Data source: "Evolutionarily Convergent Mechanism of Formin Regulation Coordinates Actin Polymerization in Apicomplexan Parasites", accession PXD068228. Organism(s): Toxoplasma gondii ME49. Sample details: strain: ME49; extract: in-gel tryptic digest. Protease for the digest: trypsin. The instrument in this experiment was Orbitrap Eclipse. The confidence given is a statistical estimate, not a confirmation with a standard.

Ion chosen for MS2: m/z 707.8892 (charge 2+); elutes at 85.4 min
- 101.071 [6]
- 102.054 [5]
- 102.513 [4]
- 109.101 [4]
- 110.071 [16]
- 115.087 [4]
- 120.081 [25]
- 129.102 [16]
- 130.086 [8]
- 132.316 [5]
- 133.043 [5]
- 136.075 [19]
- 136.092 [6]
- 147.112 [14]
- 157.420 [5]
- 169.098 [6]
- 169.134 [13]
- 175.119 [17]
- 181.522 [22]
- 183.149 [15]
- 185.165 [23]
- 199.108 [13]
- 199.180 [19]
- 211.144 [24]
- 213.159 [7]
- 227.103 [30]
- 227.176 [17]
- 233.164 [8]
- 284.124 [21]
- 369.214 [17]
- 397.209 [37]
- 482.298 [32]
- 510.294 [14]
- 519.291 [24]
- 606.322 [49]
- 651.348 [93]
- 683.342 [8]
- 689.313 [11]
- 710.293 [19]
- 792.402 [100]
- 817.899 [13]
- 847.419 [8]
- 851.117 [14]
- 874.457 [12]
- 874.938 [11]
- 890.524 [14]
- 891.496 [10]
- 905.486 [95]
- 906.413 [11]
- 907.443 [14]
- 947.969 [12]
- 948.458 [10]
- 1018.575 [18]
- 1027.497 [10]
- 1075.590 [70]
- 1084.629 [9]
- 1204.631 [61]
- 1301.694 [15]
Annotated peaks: {"175.119": "y1 +R", "519.291": "y5", "606.322": "y6 +S", "792.402": "y7 +W", "905.486": "y8 +L", "1018.575": "y9 +L", "1075.590": "y10 +G", "1204.631": "y11 +E", "1301.694": "y12 +P", "651.348": "y12^2", "211.144": "b2 +LP", "397.209": "b4 +EG", "510.294": "b5 +L", "183.149": "a2", "369.214": "a4", "482.298": "a5", "199.108": "int. PE-CO", "199.180": "int. LL-CO", "227.103": "int. PE", "227.176": "int. LL", "284.124": "int. PEG", "102.054": "imm E"}
Sequence: LPEGLLWSGSLSR (0.99)
Modifications: none; Elemental formula: C64H103N17O19; Calculated monoisotopic mass: 1413.7616 Da; Precursor mass error: +1.6 ppm; Intensity explained: 66%; Organism: Toxoplasma gondii; Measured neutral mass: 1413.764 Da; Order not fixed by the main ion series: G9-S12